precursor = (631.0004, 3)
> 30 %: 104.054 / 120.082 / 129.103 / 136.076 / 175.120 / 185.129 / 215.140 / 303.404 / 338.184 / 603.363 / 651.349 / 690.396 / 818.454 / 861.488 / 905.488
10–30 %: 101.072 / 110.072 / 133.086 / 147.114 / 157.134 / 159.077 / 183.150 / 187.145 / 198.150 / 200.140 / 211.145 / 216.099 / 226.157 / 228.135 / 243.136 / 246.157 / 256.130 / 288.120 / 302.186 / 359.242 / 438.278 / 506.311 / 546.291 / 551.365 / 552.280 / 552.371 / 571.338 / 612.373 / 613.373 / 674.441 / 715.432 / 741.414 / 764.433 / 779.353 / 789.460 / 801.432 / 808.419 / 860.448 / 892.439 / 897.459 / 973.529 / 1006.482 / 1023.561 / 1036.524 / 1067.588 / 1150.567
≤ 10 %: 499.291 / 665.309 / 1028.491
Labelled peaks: y1+ +R = 175.120, y2+ +A = 246.157, y3+ +I = 359.242, y4+ +F = 506.311, y5+ +P = 603.363, y5++ = 302.186, y6+ +S = 690.396, y7+ +Q = 818.454, y8+ +S = 905.488, y9+ +M = 1036.524, y10+ +N = 1150.567, b2+ +IA = 185.129, b7+ = 612.373, b8+ +E = 741.414, y7-NH3+ = 801.432, a2+ = 157.134, int. TGG = 216.099, immonium Q = 101.072, immonium M = 104.054, immonium F = 120.082
Call: IALTGGVENMSQSPFIAR
Confidence: 99%
Modifications: none; Calculated monoisotopic mass: 1889.9669 Da; Error: +6.6 ppm; Matched intensity: 40%; Cleavages seen: 12 of 17; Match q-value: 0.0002; Organism: Drosophila melanogaster; Order not fixed by the main ion series: I1-A2, L3-V7

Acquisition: Derived from Drosophila melanogaster. Proteins were cut into peptides with trypsin. Fragmentation mode: HCD.